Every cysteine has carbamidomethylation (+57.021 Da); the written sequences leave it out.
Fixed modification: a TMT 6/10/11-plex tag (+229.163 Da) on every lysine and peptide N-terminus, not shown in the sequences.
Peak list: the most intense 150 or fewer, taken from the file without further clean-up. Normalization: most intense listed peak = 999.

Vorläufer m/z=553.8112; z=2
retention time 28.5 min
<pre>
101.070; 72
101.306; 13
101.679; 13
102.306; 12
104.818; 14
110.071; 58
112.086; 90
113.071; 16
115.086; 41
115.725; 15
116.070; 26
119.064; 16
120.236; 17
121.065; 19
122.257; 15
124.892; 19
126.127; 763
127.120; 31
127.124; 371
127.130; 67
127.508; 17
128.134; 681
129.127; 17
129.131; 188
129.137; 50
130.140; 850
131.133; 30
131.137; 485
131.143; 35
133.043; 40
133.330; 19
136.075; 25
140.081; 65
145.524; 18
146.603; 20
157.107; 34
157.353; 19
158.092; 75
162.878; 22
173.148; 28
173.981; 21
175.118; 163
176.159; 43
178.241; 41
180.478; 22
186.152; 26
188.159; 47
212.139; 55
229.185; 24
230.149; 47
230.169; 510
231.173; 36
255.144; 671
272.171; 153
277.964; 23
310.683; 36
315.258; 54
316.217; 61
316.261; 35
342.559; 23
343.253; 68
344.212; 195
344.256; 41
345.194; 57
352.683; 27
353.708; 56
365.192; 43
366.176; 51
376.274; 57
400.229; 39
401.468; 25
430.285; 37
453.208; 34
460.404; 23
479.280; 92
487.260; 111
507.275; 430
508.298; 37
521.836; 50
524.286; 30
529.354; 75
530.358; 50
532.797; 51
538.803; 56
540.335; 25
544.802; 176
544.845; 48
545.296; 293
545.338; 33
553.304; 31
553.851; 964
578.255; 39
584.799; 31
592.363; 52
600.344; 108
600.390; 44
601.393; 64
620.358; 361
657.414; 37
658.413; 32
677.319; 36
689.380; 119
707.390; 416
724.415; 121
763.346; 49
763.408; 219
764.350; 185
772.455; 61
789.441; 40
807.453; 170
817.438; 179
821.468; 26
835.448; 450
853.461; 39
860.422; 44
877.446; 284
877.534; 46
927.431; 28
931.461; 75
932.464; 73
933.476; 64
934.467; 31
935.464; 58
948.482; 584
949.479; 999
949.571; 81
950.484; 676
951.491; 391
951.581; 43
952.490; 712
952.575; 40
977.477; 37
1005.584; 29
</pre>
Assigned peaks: reporter at 130.140; reporter at 126.127; reporter at 128.134; y2-NH3 at 255.144; cleaved tag at 230.169; reporter at 131.137; b5 at 835.448; b2 at 507.275; b4 at 707.390; reporter at 127.124; b3 at 620.358; p-NH3++ at 545.296; y6 at 763.408; b1 at 344.212; reporter at 129.131; b5-H2O at 817.438; p-H2O++ at 544.802; a5 at 807.453; y1 at 175.118; y2 at 272.171; b4-H2O at 689.380; y4 at 487.260; y5 at 600.344; a2 at 479.280; immonium R-NH3 at 112.086; y1-NH3 at 158.092; immonium Q at 101.070; reporter at 127.130; a1 at 316.217; a3 at 592.363; reporter at 129.137; y3 at 400.229; cleaved tag iso1 at 231.173; reporter at 131.143; y1-H2O at 157.107; reporter at 127.120; reporter at 131.133; immonium Y at 136.075; reporter at 129.127
Sequences that fit:
1. NYLSQPR (confident)
Molecular formula: C46[13C]4H80N13[15N]O14; Calculated mass: 1105.6083 Da; Intensity explained: 52%; Bond coverage: 6 of 6; Source protein: V-type proton ATPase subunit B, brain isoform (PGM1, A0ABI7ZMF7); Protein positions: 179-185; Observed mass: 1105.608 Da

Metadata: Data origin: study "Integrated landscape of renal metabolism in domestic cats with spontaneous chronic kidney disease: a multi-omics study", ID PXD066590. The sample was sourced from Felis catus. Experimental condition: material: kidney cortex. Cleavage enzyme: trypsin. The mass spectrometer was Orbitrap Fusion Lumos.